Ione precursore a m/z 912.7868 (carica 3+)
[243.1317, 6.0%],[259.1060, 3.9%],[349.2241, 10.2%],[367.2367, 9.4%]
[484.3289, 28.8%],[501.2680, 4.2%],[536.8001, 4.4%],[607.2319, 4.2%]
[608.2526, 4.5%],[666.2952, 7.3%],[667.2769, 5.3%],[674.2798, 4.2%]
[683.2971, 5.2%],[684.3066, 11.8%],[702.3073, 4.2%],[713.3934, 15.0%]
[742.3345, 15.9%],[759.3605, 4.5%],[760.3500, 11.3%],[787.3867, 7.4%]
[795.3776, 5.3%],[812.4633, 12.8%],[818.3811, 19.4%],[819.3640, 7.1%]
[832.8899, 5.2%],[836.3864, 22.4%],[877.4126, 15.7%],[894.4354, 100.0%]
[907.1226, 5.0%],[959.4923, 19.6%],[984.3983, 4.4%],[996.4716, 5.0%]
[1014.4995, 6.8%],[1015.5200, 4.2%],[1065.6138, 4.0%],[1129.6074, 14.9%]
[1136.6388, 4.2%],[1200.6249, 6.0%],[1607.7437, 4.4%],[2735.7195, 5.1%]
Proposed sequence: LEGDSATIQVYEETAGLM[Oxidation]VNDPVLR (prob. 90%)
Modified residues: oxidation on M18 | Molecular formula: C117H190N30O43S | Calculated mass: 2735.3324 Da | Precursor error: +2.3 ppm | Explained intensity: 31% | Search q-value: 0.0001 | Measured neutral mass: 2735.339 Da
Peak identities: 243.1317 (b2) | 484.3289 (y4) | 536.8001 (y9^2) | 713.3934 (y6) | 787.3867 (b8) | 812.4633 (y7) | 907.1226 (parent-NH3^3) | 959.4923 (y8) | 1014.4995 (b10) | 1129.6074 (y10) | 1136.6388 (y11-CH4SO) | 1200.6249 (y11) | 1607.7437 (b15)

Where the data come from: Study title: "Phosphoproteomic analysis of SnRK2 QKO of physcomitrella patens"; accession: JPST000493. The peptides come from proteins digested with trypsin. Run on TripleTOF 5600.